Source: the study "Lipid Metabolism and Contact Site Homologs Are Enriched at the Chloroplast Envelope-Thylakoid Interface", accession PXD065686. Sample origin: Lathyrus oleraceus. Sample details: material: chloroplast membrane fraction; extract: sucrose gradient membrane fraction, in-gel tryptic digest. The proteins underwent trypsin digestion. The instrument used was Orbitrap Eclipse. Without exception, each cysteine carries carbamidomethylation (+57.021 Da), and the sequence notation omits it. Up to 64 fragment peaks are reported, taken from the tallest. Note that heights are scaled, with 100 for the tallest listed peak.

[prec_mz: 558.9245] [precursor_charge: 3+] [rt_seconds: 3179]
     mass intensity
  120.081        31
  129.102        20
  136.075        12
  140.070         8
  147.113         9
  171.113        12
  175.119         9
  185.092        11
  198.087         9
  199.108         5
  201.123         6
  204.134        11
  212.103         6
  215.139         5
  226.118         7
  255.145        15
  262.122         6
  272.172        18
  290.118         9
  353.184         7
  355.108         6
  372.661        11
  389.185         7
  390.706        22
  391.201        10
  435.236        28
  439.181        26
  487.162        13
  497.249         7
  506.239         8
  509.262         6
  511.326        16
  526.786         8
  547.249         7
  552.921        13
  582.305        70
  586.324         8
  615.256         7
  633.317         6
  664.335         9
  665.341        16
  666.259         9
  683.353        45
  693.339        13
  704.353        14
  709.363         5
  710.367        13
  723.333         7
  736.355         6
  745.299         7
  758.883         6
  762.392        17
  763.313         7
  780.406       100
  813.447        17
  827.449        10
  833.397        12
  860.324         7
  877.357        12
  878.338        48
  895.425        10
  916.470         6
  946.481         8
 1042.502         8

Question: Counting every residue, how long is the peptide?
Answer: The peptide has 13 residues.

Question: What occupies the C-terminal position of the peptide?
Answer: R, arginine.

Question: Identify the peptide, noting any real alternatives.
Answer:
- QTCDKFDPTFYPR (0.99)

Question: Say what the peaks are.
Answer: 120.081 [imm. F] | 136.075 [imm. Y] | 171.113 [PT-CO internal] | 175.119 [y1] | 199.108 [PT internal] | 212.103 [b2-H2O] | 255.145 [y2-NH3] | 272.172 [y2] | 390.706 [y6 2+] | 391.201 [DKF internal] | 435.236 [y3] | 439.181 [b7-H2O 2+] | 487.162 [b4-H2O] | 552.921 [p-H2O 3+] | 582.305 [y4] | 615.256 [b5-H2O] | 665.341 [y5-H2O] | 683.353 [y5] | 723.333 [y11 2+] | 762.392 [y6-H2O] | 763.313 [b6-NH3] | 780.406 [y6] | 877.357 [b7-H2O] | 878.338 [b7-NH3] | 895.425 [y7] | 1042.502 [y8]

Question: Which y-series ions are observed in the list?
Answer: y1, y2, y3, y4, y5, y6, y7, y8 and y11.

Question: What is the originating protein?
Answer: coproporphyrinogen oxidase (KIW84_020037, A0A9D4Y9E5, Pisum sativum), residues 245 to 257.